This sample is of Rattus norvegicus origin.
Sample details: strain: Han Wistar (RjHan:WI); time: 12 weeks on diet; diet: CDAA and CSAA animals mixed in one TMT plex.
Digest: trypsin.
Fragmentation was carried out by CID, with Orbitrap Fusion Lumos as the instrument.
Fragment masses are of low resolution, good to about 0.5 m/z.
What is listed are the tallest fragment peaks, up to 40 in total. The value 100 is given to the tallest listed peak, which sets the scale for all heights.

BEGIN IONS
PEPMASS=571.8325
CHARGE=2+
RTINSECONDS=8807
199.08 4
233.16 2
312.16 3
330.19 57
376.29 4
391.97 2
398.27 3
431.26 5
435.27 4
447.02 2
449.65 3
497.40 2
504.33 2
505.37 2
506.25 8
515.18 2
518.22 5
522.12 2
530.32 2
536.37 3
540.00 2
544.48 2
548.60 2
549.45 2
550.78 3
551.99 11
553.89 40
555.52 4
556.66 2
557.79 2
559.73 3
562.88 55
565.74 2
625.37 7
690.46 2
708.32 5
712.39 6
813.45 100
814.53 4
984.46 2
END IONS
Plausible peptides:
1. (+229.16)-APQVSTPTL: 98%
Chemical formula: C48[13C]4H88N11[15N]O16
Error: -3.6 ppm
Backbone bonds with an ion: 5 of 8
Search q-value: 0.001
Neutral mass: 1141.650 Da
Peptide ends: one end was not made by the enzyme
Residues the ladder does not order: A1-P2, Q3-V4, T8-L9
Annotation: 233.16 is y2 | 312.16 is y3-H2O | 330.19 is y3 | 398.27 is b2 | 431.26 is y4 | 518.22 is y5 | 562.88 is precursor-H2O^2+ | 625.37 is b4 | 712.39 is b5 | 813.45 is b6 | 814.53 is b6 isotope